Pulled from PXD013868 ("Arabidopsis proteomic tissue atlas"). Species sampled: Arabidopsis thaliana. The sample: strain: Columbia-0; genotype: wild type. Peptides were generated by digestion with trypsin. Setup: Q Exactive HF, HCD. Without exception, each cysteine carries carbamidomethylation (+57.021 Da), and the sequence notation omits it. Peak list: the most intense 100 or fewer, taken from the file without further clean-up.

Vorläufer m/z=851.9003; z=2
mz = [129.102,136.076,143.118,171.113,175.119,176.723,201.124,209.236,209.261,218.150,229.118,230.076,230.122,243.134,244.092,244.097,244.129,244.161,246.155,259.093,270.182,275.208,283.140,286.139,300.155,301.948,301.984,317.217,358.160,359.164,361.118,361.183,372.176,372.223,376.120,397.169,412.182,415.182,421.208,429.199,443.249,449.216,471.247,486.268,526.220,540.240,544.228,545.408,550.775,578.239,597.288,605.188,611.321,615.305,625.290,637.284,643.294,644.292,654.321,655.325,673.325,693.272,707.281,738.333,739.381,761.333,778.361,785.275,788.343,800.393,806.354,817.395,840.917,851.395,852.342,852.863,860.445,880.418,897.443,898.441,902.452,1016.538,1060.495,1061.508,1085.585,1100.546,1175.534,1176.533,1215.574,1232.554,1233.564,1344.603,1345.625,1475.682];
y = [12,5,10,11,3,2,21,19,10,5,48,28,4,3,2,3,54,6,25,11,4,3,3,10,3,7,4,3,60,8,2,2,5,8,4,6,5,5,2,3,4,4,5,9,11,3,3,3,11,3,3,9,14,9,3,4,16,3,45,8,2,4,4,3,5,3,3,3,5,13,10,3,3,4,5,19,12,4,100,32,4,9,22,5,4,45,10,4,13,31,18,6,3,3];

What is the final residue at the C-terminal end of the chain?
The residue is glutamine (Q).

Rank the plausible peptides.
VEELGDYPGQENKPQ
Probability correct: 99%

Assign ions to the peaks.
897.443 → y(8)
358.160 → b(3)
244.129 → y(2)
229.118 → b(2)
654.321 → int PGQENK
898.441 → y(8) iso1
1232.554 → y(11)
1060.495 → y(9)
201.124 → a(2)
1233.564 → y(11) iso1
643.294 → b(6)
800.393 → y(7)
259.093 → int EE
171.113 → int LG
806.354 → b(7)
286.139 → int LGD
143.118 → int LG-CO
1175.534 → y(10)
486.268 → y(4)
615.305 → y(5)
372.223 → y(3)
655.325 → int PGQENK iso1
359.164 → b(3) iso1
471.247 → b(4)
415.182 → int ELGD
136.076 → Y immonium
788.343 → b(7)-H2O
412.182 → int PGQE
372.176 → int EEL
880.418 → y(8)-NH3
1176.533 → y(10) iso1
443.249 → a(4)
230.122 → b(2) iso1
644.292 → b(6) iso1
778.361 → a(7)
1345.625 → y(12)
625.290 → b(6)-H2O
283.140 → int PGQ
300.155 → int ELG
429.199 → int EELG
243.134 → int EL
673.325 → y(12)^2
244.092 → int EN

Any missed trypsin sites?
The peptide contains none.